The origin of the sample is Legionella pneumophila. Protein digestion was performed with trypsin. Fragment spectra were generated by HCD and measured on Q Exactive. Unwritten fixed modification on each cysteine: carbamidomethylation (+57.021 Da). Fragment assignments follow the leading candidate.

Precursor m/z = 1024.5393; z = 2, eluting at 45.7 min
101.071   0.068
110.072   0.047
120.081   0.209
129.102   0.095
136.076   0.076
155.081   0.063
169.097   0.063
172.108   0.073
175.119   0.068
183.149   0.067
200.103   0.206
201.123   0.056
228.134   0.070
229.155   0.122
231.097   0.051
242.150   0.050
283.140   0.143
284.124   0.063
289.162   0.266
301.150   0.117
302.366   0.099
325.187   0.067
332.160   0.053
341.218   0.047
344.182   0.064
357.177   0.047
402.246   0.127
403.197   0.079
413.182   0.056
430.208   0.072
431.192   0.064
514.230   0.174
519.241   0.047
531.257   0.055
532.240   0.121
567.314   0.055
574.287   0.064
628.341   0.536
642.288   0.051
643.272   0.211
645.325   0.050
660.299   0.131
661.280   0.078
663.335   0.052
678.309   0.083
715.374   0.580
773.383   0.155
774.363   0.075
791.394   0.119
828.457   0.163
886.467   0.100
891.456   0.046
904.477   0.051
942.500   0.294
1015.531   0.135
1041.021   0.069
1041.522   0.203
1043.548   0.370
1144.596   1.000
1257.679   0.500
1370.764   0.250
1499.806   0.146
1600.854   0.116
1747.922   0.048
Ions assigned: 175.119 = y1, 289.162 = y3, 402.246 = y4, 628.341 = y6, 715.374 = y7, 828.457 = y8, 942.500 = y9, 1043.548 = y10, 1144.596 = y11, 1257.679 = y12, 1370.764 = y13, 1499.806 = y14, 1600.854 = y15, 1747.922 = y16, 200.103 = b2, 301.150 = b3, 678.309 = b6, 791.394 = b7, 904.477 = b8, 283.140 = b3-H2O, 284.124 = b3-NH3, 430.208 = b4-H2O, 431.192 = b4-NH3, 531.257 = b5-H2O, 532.240 = b5-NH3, 660.299 = b6-H2O, 661.280 = b6-NH3, 773.383 = b7-H2O, 774.363 = b7-NH3, 886.467 = b8-H2O, 101.071 = a1, 172.108 = a2, 1015.531 = p-H2O^2, 201.123 = int(IS), 228.134 = int(NI), 231.097 = int(TE), 344.182 = int(TEL), 357.177 = int(EIGG), 120.081 = Imm-F
Peptide: QATFTELITTNISPEIGGR [0.99]
PTMs: none
Chemical formula: C89H146N24O31
Monoisotopic mass: 2047.0586 Da
Precursor error: +2.7 ppm
Share of listed intensity explained: 77%
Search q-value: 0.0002
Neutral mass: 2047.064 Da
Peptide ends: one end was not made by the enzyme
Residues the ladder does not order: Q1-A2, P14-E15